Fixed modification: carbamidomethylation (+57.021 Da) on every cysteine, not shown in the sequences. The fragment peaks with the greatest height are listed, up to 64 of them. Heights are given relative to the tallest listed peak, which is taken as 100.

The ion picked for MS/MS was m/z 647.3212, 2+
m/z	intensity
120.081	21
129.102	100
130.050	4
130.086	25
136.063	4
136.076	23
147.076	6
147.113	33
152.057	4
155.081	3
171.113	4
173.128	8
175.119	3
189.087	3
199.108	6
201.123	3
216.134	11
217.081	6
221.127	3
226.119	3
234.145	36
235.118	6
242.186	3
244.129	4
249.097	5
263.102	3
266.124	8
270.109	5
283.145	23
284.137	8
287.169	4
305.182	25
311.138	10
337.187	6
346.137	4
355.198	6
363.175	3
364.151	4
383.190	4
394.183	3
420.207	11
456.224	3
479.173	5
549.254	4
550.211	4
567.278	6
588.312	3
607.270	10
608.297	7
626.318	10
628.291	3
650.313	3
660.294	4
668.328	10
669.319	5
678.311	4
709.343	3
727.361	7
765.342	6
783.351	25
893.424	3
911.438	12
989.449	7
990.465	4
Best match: [-17.0265]-QASLKDTFDASK
Estimated confidence: 99%
Also possible: nothing close
PTMs: cyclisation to pyroglutamate on the N-terminus
Elemental formula: C56H88N14O21
Calculated mass: 1292.6248 Da
Mass error: +2.3 ppm
Bond coverage: 9 of 11
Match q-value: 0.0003
Species: Planoprotostelium fungivorum
Residues whose order the peaks leave open: Q1-S3
Fragment ions: 129.102 y1-18, 234.145 y2, 147.113 y1, 130.086 y1-17, 305.182 y3, 783.351 y7, 120.081 immonium F, 911.438 y8, 216.134 y2-18, 420.207 y4, 626.318 b6, 668.328 y6, 173.128 internal SL-28, 727.361 b7, 989.449 b9, 608.297 b6-18, 355.198 a4, 765.342 y7-18, 567.278 y5, 217.081 internal DT, 479.173 internal DTFD, 270.109 b3, 364.151 internal DTF, 346.137 internal DTF-18, 244.129 internal KD, 287.169 y3-18, 383.190 b4, 709.343 b7-18, 242.186 internal LK, 456.224 y8^2, 189.087 internal DT-28, 155.081 a2, 263.102 internal FD, 893.424 y8-18, 650.313 y6-18, 201.123 internal SL

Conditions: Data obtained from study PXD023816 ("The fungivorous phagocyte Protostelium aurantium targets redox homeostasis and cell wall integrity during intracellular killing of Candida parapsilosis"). Organisms in this study: Lodderomyces parapsilosis and Planoprotostelium fungivorum. Digestion of the proteins employed trypsin. The measurements were made on Q Exactive HF.